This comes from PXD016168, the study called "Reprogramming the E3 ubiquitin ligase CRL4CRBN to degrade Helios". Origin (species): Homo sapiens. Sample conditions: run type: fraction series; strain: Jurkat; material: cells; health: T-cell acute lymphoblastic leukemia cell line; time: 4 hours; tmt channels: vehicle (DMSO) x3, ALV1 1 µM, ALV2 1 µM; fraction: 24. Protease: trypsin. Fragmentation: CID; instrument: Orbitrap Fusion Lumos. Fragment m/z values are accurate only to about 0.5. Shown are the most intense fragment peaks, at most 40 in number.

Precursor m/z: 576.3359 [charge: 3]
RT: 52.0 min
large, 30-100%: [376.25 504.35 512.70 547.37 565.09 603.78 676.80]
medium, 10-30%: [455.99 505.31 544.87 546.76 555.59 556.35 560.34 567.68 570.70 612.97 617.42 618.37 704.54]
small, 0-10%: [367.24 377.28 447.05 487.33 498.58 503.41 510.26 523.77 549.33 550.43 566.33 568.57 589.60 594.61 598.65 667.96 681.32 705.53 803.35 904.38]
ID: (tmt)-HPTPTM(ox)LSIQK(tmt) (prob. 99%)
PTMs: a TMT 6/10/11-plex tag on the N-terminus, oxidation on M6 and a TMT 6/10/11-plex tag on K11
Theoretical neutral mass: 1725.9853 Da
Intensity explained: 56%
Source protein: Transcription elongation regulator 1 (TCERG1, O14776)
Location: 589-599
Taxon: Homo sapiens
Measured neutral mass: 1725.986 Da
Marked peaks:
  367.24 b1
  376.25 y1
  377.28 y1 isotope
  455.99 b6 2+
  487.33 y2-NH3
  503.41 b7-H2O 2+
  504.35 y2
  505.31 y2 isotope
  512.70 b7 2+
  546.76 b8-H2O 2+
  547.37 b3-H2O
  570.70 precursor-H2O 3+
  617.42 y3
  676.80 b10 2+
  704.54 y4
  705.53 y4 isotope